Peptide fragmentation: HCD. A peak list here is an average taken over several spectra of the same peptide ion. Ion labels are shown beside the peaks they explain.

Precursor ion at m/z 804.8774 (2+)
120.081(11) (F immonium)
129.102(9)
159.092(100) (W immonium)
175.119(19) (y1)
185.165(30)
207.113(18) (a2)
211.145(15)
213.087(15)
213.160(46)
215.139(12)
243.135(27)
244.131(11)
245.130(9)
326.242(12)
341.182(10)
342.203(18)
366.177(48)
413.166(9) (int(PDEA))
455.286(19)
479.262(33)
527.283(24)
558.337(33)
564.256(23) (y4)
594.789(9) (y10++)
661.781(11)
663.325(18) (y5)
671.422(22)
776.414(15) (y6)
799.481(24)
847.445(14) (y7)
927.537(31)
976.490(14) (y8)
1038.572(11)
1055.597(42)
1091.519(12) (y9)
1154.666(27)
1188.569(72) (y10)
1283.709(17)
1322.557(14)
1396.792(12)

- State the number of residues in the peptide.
  Length: 13 residues.

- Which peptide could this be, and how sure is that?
  SFWPDEALVTQC(cam)R
Reliability: firm, 99%